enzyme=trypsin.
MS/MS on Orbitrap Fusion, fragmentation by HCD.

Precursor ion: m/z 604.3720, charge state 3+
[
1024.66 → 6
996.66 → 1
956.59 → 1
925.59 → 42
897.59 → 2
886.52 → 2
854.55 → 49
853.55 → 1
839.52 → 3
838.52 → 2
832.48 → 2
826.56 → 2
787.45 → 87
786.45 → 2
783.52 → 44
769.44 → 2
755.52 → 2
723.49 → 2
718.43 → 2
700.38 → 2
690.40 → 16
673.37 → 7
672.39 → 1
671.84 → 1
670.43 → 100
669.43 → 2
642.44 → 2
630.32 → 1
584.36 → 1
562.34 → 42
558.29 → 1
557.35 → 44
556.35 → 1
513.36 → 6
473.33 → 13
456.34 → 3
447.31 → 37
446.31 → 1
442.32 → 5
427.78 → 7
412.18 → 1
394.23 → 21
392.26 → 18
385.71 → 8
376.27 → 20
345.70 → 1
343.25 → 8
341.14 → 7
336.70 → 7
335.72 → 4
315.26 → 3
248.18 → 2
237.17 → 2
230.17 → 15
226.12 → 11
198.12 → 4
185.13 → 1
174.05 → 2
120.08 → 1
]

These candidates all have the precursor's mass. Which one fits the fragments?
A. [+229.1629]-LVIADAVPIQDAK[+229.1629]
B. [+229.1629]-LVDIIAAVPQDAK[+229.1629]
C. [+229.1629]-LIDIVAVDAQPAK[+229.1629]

B, i.e. [+229.1629]-LVDIIAAVPQDAK[+229.1629].

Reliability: 99%
Annotation: 376.27 is y1; 447.31 is y2; 562.34 is y3; 690.40 is y4; 345.70 is y4 2+; 787.45 is y5; 394.23 is y5 2+; 886.52 is y6; 343.25 is b1; 442.32 is b2; 557.35 is b3; 670.43 is b4; 783.52 is b5; 854.55 is b6; 925.59 is b7; 1024.66 is b8; 672.39 is y4-H2O; 673.37 is y4-NH3; 336.70 is y4-H2O 2+; 769.44 is y5-H2O; 385.71 is y5-NH3 2+; 315.26 is a1; 642.44 is a4; 755.52 is a5; 826.56 is a6; 897.59 is a7; 996.66 is a8; 185.13 is internal IA; 198.12 is internal PQ-CO; 226.12 is internal PQ; 341.14 is internal PQD; 412.18 is internal PQDA; 230.17 is whole tag